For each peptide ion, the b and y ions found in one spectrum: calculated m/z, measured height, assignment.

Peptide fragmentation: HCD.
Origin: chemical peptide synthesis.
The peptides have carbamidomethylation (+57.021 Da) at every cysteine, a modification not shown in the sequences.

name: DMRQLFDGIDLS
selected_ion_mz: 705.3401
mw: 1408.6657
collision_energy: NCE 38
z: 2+
m_z: [106.050,219.134,247.075,403.176,453.711,482.221,531.234,644.318,791.387,906.414,963.435,1076.519,1163.605,1191.546]
height: [4.28,19.02,2.84,23.05,1.19,2.70,21.25,39.18,46.41,81.20,87.70,27.88,1.52,100.00]
ion: ["y1","y2","b2","b3","b7++","b8++","b4","b5","b6","b7","b8","b9","y10","b10"]

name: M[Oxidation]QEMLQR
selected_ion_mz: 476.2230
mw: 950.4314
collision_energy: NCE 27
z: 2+
m_z: [175.119,274.155,276.101,303.178,402.705,405.144,416.262,536.184,547.302,649.268,676.345,804.403]
height: [20.24,1.31,29.44,28.22,2.56,19.36,33.96,6.55,70.17,2.94,100.00,20.09]
ion: ["y1","y4++","b2","y2","y6++","b3","y3","b4","y4","b5","y5","y6"]

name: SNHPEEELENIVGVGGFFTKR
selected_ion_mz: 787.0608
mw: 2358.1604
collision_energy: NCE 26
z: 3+
m_z: [175.119,303.214,339.141,406.724,456.259,484.769,533.228,534.303,551.330,590.249,590.846,646.791,698.398,712.388,724.836,755.420,812.441,823.322,911.510,936.406,968.531,1011.021,1065.448,1067.600,1179.491,1292.575]
height: [15.84,4.57,73.83,20.65,13.77,32.35,12.52,36.62,6.64,75.34,8.92,49.29,5.86,7.08,15.98,29.17,77.44,9.14,18.41,13.18,100.00,81.40,16.61,48.32,46.97,21.74]
ion: ["y1","y2","b3","y7++","y8++","y9++","b9++","y10++","y4","b10++","y11++","b11++","y5","y13++","b13++","y6","y7","b7","y8","b8","y9","y18++","b9","y10","b10","b11"]

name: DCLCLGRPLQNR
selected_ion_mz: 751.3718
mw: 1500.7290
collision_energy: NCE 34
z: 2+
m_z: [175.119,276.065,289.162,389.149,417.220,477.286,549.180,557.301,613.843,627.357,693.858,875.386]
height: [45.39,46.34,5.62,13.92,3.46,2.52,6.52,2.79,6.59,34.59,100.00,10.48]
ion: ["y1","b2","y2","b3","y3","y8++","b4","y9++","y10++","y5","y11++","b7"]

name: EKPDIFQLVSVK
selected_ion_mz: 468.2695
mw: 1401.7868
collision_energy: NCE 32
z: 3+
m_z: [147.113,216.644,235.616,246.181,258.145,273.186,333.213,410.750,432.282,470.225,486.263,545.366,583.309,637.379,673.424,730.377,820.493,858.436,933.577,971.520,1048.604]
height: [46.39,2.75,1.40,29.59,18.08,2.15,88.82,2.34,77.10,16.59,3.86,100.00,55.03,1.88,49.34,12.44,11.18,6.07,1.71,1.51,2.17]
ion: ["y1","y4++","b4++","y2","b2","y5++","y3","y7++","y4","b4","b8++","y5","b5","y11++","y6","b6","y7","b7","y8","b8","y9"]

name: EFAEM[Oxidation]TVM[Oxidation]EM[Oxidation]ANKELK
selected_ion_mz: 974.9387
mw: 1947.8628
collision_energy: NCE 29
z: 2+
m_z: [147.113,260.197,277.118,348.155,389.239,477.198,517.334,624.233,631.377,702.414,725.281,736.843,824.349,836.883,849.450,978.492,1125.528,1224.596,1325.644]
height: [66.75,100.00,58.50,45.24,65.53,45.36,39.06,40.89,24.39,58.45,21.04,28.74,24.84,35.57,24.87,64.65,95.21,44.07,60.99]
ion: ["y1","y2","b2","b3","y3","b4","y4","b5","y5","y6","b6","y12++","b7","y14++","y7","y8","y9","y10","y11"]

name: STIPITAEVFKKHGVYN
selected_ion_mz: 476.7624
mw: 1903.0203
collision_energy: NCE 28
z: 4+
m_z: [133.061,189.087,296.124,399.224,431.231,464.914,496.769,512.308,534.959,546.303,572.654,589.273,594.337,610.825,646.343,696.867,717.368,753.409,801.936,845.463,992.531]
height: [25.34,18.10,13.75,30.32,5.62,4.63,10.93,8.05,81.25,22.25,6.88,6.30,13.44,33.08,63.28,100.00,4.23,14.12,15.22,4.47,5.99]
ion: ["y1","b2","y2","b4","y11+++","y12+++","y8++","b5","y14+++","y9++","y15+++","y5","b11++","y10++","y11++","y12++","y6","y13++","y14++","y7","y8"]